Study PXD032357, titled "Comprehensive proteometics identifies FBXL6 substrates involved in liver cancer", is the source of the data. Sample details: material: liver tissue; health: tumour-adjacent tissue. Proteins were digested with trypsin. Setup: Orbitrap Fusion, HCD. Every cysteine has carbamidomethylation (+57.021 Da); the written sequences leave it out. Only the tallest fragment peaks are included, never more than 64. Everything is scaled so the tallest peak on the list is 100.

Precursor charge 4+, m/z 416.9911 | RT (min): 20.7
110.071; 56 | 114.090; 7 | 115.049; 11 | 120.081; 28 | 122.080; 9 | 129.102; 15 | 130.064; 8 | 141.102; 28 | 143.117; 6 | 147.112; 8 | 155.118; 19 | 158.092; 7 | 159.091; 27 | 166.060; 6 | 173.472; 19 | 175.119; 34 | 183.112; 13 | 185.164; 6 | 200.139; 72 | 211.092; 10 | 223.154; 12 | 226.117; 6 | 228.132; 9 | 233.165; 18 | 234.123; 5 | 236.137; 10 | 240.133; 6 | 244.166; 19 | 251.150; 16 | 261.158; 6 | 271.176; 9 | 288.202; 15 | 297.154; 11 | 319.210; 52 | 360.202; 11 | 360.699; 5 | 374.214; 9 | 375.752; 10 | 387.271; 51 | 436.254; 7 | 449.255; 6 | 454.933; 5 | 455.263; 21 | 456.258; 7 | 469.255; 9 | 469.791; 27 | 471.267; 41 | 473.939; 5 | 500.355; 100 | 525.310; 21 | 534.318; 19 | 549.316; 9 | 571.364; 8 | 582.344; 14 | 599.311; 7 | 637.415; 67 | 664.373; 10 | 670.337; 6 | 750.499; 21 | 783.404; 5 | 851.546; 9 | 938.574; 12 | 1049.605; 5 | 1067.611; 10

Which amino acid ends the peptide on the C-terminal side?
Residue: arginine (R).

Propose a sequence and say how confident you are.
{"NIQK[GG]ESTLHLVLR": "secure"}

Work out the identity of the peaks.
- H immonium, 110.071
- y1-NH3, 158.092
- y1, 175.119
- a2, 200.139
- internal-LH-CO, 223.154
- b2, 228.132
- internal-LH, 251.150
- y2-NH3, 271.176
- y2, 288.202
- y5(2+), 319.210
- y6(2+), 375.752
- y3, 387.271
- y8(2+), 469.791
- y4, 500.355
- y9-H2O(2+), 525.310
- y9(2+), 534.318
- y5, 637.415
- y6, 750.499
- y7, 851.546
- y8, 938.574
- y9-H2O, 1049.605
- y9, 1067.611

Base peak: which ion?
The ion at m/z 500.355 is y4, corresponding to the last 4 residues (LVLR), charge 1+.

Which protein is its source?
Ubiquitin-ribosomal protein eS31 fusion protein (Rps27a, P62983), residues 60 to 72; it is shared, with other genes numbering 6.

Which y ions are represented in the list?
y1, y2, y3, y4, y5, y6, y7, y8 and y9.

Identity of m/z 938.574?
It is y8 at m/z 938.574: the last 8 residues (STLHLVLR), charge 1+.